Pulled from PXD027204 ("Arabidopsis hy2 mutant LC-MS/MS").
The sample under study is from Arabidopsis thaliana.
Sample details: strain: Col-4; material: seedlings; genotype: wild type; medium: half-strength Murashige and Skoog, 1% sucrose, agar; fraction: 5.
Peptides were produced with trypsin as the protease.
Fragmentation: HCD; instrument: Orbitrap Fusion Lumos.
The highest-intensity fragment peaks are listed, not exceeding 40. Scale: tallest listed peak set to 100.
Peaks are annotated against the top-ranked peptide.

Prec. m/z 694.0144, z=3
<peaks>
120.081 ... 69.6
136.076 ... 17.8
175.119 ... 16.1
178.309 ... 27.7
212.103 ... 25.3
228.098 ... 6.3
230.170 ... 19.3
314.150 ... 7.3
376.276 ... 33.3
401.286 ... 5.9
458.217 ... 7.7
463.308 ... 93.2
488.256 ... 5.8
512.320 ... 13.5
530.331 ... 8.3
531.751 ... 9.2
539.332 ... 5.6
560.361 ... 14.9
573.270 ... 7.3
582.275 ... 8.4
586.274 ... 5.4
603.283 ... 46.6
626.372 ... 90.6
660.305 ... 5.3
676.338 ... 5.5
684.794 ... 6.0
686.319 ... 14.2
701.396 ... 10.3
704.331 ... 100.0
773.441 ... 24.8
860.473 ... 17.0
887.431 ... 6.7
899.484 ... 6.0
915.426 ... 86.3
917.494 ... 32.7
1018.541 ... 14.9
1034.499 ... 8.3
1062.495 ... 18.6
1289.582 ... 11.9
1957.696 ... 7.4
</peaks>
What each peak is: {"immonium F": 120.081, "immonium Y": 136.076, "int(PN)": 212.103, "cleaved tag": 230.170, "y1": 376.276, "y2": 463.308, "b2": 488.256, "b3": 603.283, "y3": 626.372, "a4": 676.338, "b4-18": 686.319, "b4": 704.331, "y4": 773.441, "y5": 860.473, "a6": 887.431, "y6-18": 899.484, "b6": 915.426, "y6": 917.494, "y7": 1018.541, "a7": 1034.499, "b7": 1062.495, "b10-18": 1289.582}
Candidate sequences:
- [TMT6plex]-EEDTPNFTGSFYSK[TMT6plex] 0.99
Calculated mass: 2079.0202 Da; Precursor error: +0.5 ppm; Explained intensity: 81%; Cleavages seen: 11 of 13; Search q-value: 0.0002; Order not fixed by the main ion series: E1-E2, P5-N6